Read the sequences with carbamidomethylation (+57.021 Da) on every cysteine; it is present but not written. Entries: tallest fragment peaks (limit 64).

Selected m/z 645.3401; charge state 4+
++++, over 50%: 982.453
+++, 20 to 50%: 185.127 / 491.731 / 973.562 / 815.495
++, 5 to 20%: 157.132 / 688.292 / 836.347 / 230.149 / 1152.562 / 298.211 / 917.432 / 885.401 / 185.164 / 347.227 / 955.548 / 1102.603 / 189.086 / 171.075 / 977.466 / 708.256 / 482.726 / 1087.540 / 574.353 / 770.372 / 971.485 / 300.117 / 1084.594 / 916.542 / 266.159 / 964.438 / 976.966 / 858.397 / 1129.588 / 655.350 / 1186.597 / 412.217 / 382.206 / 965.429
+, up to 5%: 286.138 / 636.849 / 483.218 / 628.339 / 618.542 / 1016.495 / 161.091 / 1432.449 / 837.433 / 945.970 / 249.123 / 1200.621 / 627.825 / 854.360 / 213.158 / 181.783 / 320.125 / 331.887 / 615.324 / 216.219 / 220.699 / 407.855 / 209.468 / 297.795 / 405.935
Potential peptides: {"IALVTKPGVTM(ox)ADLGIPDDNEHKK": 0.75, "IALVTKP(ox)GVTMADLGIPDDNEHKK": 0.15}
Protein match: Uncharacterized protein (Fjoh_0984, A5FL98) | Position in protein: 72-95 | Organism: Flavobacterium johnsoniae | Observed mass: 2577.331 Da
Annotated peaks (top candidate):
655.350	y5
770.372	y6
885.401	y7
982.453	y8
491.731	y8 2+
1152.562	y10
976.966	y18 2+
185.127	b2
298.211	b3
964.438	y8-H2O
965.429	y8-NH3
482.726	y8-H2O 2+
483.218	y8-NH3 2+
157.132	a2
185.164	int. LV-CO
213.158	int. LV
230.149	int. TK
266.159	int. HK
286.138	int. DLG
320.125	int. TM(ox)A
708.256	int. PDDNEH
977.466	y18 2+ isotope

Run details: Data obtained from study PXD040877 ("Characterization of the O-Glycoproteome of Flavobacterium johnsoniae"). The sample under study is from Flavobacterium johnsoniae UW101. Experimental condition: strain: UW101; material: soluble fraction; extract: SDS-PAGE gel bands, trypsin digest. The digestion used trypsin. Instrument: Orbitrap Fusion Lumos.